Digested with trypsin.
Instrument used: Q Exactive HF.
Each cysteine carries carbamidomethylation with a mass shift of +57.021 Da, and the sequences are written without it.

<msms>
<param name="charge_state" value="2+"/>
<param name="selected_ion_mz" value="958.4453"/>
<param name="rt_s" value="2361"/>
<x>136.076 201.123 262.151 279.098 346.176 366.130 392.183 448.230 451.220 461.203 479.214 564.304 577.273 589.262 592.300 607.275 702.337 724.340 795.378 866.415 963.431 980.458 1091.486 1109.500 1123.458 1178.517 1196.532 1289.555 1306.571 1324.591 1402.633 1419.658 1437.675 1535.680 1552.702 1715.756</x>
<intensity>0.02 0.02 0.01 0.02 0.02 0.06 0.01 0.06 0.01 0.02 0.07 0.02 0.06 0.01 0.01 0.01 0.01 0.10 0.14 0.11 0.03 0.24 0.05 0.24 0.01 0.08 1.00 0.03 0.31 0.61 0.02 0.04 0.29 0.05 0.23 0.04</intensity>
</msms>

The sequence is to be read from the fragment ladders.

Precursor neutral mass is 1914.876 Da (m/z 958.4453, charge state 2+).

The y ladder begins at 19.018 (water plus a proton) and is read from the C-terminus:
y2 262.151: +243.133 = maybe D + K, or R + S; order not shown
y3 448.230: +186.079 = W
y4 577.273: +129.043 = E
y5 724.340: +147.067 = F
y6 795.378: +71.038 = A
y7 866.415: +71.037 = A
y8 980.458: +114.043 = N
y9 1109.500: +129.042 = E
y10 1196.532: +87.032 = S
y11 1324.591: +128.059 = Q
y12 1437.675: +113.084 = L/I
y13 1552.702: +115.027 = D
y14 1715.756: +163.054 = Y
How far from the last y ion to MH+? 200.13 = maybe L/I + S, or T + V; order not shown

b series, N-terminal end first, starting from the mass of a proton (1.007):
b2 201.123: +200.116 = maybe L/I + S, or T + V; order not shown
b4 479.214: +278.091 = maybe D + Y, or F + M, or M + M(+15.99); order not shown
b5 592.300: +113.086 = L/I

Partial sequence: [200.116 Da]YDLQSENAAFEW[243.133 Da]. Leu and Ile weigh the same, so both are written L.

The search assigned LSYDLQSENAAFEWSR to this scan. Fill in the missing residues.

Gap 200.116 -> LS (200.116)
Gap 243.133 -> SR (243.133)
Its calculated mass is 1914.875 Da, and the precursor gives 1914.876.

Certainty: 99%
Assigned peaks: 262.151 = y2; 448.230 = y3; 577.273 = y4; 724.340 = y5; 795.378 = y6; 866.415 = y7; 980.458 = y8; 1109.500 = y9; 1196.532 = y10; 1324.591 = y11; 1437.675 = y12; 1552.702 = y13; 1715.756 = y14; 201.123 = b2; 479.214 = b4; 592.300 = b5; 963.431 = y8-NH3; 1091.486 = y9-H2O; 1178.517 = y10-H2O; 1306.571 = y11-H2O; 1419.658 = y12-H2O; 1535.680 = y13-NH3; 346.176 = b3-H2O; 461.203 = b4-H2O; 451.220 = a4; 564.304 = a5; 279.098 = int. YD; 366.130 = int. SYD; 392.183 = int. YDL; 136.076 = Imm-Y